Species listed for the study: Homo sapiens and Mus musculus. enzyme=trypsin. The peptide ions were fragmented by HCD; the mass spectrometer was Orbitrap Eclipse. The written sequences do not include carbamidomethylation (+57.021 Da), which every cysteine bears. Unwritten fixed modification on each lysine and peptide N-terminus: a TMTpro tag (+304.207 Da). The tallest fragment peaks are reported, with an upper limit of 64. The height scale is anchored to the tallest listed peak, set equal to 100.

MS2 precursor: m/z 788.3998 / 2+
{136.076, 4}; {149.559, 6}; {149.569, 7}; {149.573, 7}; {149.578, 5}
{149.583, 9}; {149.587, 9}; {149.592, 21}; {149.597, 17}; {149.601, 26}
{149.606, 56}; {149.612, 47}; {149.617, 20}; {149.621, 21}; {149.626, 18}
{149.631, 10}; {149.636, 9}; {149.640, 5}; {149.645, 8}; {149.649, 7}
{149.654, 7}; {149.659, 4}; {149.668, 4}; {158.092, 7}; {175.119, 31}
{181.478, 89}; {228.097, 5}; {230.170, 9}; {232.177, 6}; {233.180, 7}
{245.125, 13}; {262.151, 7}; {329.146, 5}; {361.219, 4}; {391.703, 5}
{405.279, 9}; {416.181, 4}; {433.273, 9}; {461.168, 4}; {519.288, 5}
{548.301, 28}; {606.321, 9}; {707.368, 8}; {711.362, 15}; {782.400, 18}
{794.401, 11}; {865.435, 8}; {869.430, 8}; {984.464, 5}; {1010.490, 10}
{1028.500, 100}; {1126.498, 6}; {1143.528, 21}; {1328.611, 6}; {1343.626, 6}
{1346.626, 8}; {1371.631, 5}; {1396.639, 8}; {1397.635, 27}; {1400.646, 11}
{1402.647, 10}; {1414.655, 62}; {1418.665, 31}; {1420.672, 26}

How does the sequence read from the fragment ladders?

The precursor ion (m/z 788.3998, charge 2+) has a neutral mass of 1574.785 Da.

y ladder from the C-terminus, baseline water + proton = 19.018:
y1 175.119: +156.101 = R
y2 262.151: +87.032 = S
y3 361.219: +99.068 = V
y5 519.288: +158.069 = a gap consistent with A + S, or G + T
y6 606.321: +87.033 = S
y7 707.368: +101.047 = T
y8 794.401: +87.033 = S
y9 865.435: +71.034 = A
y10 1028.500: +163.065 = Y
y11 1143.528: +115.028 = D
Gap from the last y ion to MH+: 432.26 = Q with the terminal +304.21

From a start of one proton (1.007), the b ions read from the N-terminal end:
b1 433.273: +432.266 = Q with the terminal +304.21
b2 548.301: +115.028 = D
b3 711.362: +163.061 = Y
b4 782.400: +71.038 = A
b5 869.430: +87.030 = S

These singly charged ions give only part of the sequence: QDYASTS<158.069>VSR.

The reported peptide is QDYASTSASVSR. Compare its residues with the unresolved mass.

AS accounts for the 158.069 gap (calc. 158.069).
Total: 1574.786 Da calculated, 1574.785 Da from the precursor.

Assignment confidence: very strong, 99%
Marked peaks: 136.08: imm Y, 158.09: y1-17, 175.12: y1, 245.13: y2-17, 262.15: y2, 361.22: y3, 405.28: a1, 433.27: b1, 519.29: y5, 548.30: b2, 606.32: y6, 707.37: y7, 711.36: b3, 782.40: b4, 794.40: y8, 865.44: y9, 869.43: b5, 1010.49: y10-18, 1028.50: y10, 1126.50: y11-17, 1143.53: y11